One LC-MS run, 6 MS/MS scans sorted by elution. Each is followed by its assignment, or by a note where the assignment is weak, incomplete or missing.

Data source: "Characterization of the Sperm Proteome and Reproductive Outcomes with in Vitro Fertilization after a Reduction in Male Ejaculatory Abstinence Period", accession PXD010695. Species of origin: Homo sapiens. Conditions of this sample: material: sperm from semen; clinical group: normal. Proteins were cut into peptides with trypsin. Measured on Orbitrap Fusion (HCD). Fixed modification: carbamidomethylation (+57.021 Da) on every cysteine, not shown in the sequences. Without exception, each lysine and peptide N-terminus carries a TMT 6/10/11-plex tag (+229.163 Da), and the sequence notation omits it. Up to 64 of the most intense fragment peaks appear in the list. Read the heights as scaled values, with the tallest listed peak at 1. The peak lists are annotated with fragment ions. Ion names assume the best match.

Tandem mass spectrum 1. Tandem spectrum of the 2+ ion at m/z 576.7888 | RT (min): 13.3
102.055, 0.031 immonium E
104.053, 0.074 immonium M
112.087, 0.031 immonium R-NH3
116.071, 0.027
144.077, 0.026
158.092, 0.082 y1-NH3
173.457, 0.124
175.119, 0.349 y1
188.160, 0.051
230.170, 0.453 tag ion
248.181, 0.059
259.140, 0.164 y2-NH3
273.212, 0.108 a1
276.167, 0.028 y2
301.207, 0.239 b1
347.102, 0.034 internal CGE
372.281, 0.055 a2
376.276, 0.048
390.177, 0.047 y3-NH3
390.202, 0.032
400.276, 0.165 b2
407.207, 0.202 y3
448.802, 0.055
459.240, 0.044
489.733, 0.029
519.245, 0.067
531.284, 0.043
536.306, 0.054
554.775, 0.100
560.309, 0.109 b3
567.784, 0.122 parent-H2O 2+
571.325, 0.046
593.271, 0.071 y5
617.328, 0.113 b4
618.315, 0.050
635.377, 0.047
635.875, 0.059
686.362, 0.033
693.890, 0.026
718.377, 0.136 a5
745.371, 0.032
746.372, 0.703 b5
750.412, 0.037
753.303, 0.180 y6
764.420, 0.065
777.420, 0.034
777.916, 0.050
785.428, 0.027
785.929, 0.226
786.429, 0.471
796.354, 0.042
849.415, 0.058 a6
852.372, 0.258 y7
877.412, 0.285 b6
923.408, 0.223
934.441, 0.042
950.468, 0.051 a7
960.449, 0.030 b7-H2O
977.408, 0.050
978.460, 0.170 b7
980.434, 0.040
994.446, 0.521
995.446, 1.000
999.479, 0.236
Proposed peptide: AVCGEMTR (99%)
Chemical formula: C43[13C]4H82N13[15N]O15S2
Precursor error: +0.0 ppm
Intensity explained: 51%
Protein match: Dual E2 ubiquitin-conjugating enzyme/E3 ubiquitin-protein ligase BIRC6 (BIRC6, Q9NR09)
Residues: 2908-2915
Taxon: Homo sapiens

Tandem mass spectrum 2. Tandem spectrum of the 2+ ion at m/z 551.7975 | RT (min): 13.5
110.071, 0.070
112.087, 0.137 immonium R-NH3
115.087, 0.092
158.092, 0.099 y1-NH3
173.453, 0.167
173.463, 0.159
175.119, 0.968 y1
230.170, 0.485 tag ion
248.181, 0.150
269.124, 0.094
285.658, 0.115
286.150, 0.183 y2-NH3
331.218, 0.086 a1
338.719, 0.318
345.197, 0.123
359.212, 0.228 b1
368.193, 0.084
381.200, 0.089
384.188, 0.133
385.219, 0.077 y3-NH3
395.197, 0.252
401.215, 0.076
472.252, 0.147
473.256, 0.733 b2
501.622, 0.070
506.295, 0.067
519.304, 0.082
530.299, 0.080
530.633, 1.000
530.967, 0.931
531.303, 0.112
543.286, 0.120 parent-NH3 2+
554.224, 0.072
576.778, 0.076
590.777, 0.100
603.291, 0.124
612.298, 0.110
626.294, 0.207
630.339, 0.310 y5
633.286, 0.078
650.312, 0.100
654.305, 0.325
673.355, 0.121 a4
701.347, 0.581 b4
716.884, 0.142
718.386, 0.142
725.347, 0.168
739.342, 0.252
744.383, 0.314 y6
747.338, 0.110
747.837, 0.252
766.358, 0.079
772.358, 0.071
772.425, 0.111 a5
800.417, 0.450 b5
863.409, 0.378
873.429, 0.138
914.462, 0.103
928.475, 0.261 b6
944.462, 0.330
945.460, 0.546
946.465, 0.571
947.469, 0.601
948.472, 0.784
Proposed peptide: ENPMVQR (95%)
Chemical formula: C43[13C]4H80N13[15N]O14S
Precursor error: +0.1 ppm
Intensity explained: 34%
Protein match: Sperm-associated antigen 17 (SPAG17, Q6Q759)
Residues: 2197-2203
Taxon: Homo sapiens
Looks chimeric with: DAGCRPYMAPER, charge 3, m/z 551.27; its peaks: 401.215 [y3], 472.252 [y4], 603.291 [y5], 633.286 [b4], 766.358 [y6], 863.409 [y7]

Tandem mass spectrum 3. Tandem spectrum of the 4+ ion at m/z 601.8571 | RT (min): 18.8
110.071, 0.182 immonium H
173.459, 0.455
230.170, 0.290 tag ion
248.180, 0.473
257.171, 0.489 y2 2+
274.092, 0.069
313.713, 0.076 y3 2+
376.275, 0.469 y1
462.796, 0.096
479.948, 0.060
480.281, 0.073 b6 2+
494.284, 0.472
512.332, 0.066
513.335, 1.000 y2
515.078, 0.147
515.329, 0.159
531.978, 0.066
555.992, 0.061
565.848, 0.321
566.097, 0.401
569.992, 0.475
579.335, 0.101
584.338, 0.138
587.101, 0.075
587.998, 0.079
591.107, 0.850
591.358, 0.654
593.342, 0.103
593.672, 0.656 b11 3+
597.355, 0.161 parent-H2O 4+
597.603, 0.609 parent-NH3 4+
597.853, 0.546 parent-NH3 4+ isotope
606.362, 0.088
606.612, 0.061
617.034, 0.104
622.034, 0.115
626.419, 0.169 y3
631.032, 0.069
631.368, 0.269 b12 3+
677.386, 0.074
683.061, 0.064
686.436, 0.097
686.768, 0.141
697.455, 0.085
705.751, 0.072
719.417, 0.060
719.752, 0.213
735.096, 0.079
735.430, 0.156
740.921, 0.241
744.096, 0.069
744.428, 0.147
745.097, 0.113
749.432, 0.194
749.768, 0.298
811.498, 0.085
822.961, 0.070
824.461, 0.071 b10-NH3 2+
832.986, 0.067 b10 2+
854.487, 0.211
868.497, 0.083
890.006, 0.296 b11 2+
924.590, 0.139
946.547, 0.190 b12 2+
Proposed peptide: MEIIRSNFKSNLHK (45%)

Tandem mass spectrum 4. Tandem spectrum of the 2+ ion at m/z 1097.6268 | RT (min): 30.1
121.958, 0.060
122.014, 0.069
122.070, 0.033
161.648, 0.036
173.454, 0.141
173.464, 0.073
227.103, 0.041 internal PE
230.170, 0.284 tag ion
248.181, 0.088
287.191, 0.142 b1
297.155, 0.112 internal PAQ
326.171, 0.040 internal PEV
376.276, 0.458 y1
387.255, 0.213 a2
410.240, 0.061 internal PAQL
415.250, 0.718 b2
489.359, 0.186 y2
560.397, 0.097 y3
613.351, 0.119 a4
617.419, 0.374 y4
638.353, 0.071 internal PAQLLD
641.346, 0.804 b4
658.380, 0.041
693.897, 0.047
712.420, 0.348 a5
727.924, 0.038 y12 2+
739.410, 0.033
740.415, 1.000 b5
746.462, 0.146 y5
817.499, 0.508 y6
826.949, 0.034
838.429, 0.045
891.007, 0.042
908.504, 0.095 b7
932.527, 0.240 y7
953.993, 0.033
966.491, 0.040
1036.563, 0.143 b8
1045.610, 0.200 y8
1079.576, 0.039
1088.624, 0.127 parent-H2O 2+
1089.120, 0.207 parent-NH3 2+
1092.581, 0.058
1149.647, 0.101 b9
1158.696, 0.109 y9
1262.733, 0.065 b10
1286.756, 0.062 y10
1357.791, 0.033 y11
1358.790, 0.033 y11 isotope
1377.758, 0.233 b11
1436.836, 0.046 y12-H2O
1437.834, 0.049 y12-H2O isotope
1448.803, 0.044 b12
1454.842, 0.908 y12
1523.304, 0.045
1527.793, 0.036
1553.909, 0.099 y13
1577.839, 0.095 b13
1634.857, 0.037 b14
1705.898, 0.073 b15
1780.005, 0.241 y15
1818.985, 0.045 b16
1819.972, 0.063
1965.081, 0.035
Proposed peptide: GQPEVPAQLLDAEGAIK (99%)
Chemical formula: C92[13C]8H166N22[15N]2O30
Precursor error: -0.9 ppm
Intensity explained: 89%
Protein match: Calcium-binding tyrosine phosphorylation-regulated protein (CABYR, O75952)
Residues: 394-410
Taxon: Homo sapiens

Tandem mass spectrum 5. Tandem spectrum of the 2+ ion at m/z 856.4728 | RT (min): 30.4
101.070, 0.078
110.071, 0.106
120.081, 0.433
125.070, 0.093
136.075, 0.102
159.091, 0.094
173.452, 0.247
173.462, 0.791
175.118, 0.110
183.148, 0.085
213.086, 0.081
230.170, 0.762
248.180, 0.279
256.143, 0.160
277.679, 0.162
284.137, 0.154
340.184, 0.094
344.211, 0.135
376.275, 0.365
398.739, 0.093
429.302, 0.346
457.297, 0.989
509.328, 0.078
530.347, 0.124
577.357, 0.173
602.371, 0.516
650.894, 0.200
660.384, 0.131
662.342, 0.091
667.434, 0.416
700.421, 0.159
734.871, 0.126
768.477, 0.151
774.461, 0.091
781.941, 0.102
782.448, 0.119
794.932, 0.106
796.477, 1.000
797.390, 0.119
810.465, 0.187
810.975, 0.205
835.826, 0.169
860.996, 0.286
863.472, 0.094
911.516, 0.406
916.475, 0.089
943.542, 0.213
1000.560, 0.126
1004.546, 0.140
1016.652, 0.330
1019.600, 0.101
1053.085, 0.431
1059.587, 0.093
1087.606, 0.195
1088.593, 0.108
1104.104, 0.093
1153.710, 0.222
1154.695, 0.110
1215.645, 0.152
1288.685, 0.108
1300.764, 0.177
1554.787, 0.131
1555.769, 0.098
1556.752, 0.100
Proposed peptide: none found

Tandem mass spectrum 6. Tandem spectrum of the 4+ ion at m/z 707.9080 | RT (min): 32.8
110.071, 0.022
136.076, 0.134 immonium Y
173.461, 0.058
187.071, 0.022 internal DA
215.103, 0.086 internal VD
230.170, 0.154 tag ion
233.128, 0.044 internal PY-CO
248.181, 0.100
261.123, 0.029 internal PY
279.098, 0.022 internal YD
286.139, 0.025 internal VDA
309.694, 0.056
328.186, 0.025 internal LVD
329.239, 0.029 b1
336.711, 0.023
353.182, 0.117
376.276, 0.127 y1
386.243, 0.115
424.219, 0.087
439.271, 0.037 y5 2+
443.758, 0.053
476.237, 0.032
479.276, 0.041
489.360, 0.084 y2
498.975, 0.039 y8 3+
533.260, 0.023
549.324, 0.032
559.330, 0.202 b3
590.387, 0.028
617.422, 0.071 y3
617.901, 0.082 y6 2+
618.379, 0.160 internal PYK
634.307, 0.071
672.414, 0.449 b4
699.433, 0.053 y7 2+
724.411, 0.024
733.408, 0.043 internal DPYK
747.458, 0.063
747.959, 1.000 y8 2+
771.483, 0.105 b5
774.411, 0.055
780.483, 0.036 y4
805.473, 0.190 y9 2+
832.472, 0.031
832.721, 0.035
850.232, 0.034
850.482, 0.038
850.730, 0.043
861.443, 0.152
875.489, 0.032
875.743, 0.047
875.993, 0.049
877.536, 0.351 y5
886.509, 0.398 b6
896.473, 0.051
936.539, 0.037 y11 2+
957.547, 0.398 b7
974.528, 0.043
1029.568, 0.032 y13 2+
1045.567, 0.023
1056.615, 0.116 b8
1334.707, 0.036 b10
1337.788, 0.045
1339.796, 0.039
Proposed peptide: VTELVDAVYDPYKPYQLK (99%)
Chemical formula: C125[13C]12H213N24[15N]3O36
Precursor error: +1.7 ppm
Intensity explained: 73%
Protein match: Conserved oligomeric Golgi complex subunit 7 (COG7, P83436)
Residues: 344-361
Taxon: Homo sapiens